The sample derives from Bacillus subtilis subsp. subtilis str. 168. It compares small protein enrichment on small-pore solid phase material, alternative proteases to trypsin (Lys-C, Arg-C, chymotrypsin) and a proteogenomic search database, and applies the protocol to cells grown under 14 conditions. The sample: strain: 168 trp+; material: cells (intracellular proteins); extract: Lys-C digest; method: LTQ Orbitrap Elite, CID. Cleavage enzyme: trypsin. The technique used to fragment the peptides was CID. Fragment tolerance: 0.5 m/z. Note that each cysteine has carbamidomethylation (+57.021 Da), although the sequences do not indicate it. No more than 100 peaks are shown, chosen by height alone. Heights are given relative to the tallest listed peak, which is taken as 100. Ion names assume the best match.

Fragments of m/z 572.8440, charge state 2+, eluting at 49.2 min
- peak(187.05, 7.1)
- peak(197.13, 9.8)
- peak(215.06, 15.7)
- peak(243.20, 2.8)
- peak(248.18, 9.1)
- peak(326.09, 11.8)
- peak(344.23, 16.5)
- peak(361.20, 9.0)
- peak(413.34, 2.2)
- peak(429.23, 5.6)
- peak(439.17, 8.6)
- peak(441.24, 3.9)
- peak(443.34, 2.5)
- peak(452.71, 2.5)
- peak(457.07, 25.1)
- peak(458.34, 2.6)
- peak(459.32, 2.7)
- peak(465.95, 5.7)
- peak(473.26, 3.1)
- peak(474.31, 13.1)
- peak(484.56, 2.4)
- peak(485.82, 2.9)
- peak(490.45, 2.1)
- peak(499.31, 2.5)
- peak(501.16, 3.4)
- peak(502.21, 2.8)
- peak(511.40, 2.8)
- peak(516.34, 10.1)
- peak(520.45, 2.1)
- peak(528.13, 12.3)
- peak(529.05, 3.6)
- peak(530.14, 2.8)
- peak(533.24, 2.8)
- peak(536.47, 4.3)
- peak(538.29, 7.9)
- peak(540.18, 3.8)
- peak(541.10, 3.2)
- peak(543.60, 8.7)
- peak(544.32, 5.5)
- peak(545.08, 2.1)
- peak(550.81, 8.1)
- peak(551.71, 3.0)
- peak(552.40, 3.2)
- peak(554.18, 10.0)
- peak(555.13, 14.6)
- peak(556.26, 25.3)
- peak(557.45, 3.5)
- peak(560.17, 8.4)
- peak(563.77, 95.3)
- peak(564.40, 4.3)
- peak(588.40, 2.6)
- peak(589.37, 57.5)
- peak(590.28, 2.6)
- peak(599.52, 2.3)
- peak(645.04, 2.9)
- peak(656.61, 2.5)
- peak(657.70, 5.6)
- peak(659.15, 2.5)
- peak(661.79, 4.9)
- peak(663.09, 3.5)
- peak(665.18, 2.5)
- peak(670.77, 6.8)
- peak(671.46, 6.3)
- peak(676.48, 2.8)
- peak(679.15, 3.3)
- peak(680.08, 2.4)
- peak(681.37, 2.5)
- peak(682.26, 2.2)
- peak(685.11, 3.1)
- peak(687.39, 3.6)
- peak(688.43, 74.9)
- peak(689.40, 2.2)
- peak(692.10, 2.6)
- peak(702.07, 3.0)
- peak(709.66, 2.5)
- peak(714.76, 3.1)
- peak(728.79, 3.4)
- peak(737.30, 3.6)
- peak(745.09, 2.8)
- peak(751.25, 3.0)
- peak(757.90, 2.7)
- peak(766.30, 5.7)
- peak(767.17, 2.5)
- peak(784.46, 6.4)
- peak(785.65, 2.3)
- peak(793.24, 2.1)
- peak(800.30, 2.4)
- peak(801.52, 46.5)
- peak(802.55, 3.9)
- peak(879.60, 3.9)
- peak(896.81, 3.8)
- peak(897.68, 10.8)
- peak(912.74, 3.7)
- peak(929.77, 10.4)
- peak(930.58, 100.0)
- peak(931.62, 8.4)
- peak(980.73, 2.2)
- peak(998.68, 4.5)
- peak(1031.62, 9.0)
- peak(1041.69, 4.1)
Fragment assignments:
248.18	y(2) +TK
361.20	y(3) +L
474.31	y(4) +I
589.37	y(5) +N(deam)
688.43	y(6) +V
801.52	y(7) +L
930.58	y(8) +E
1031.62	y(9) +T
516.34	y(9)(2+)
215.06	b(2) +LT
344.23	b(3) +E
556.26	b(5) +LV
897.68	b(8) +N(deam)IL
998.68	b(9) +T
197.13	b(2)-18
326.09	b(3)-18
439.17	b(4)-18
538.29	b(5)-18
879.60	b(8)-18
563.77	precursor-18(2+)
557.45	b(5) M+1
590.28	y(5) M+1
689.40	y(6) M+1
802.55	y(7) M+1
931.62	y(8) M+1
Candidate: LTELVN(deam)ILTK [99%]
Formula: C52H93N11O17 | Precursor error: -1.4 ppm | Matched intensity: 63% | Bonds covered: 9 of 9 | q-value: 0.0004 | Source protein: Uncharacterized protein YjlC (yjlC, O34633) | Position in protein: 42-51 | Species: Bacillus subtilis | Neutral mass: 1143.673 Da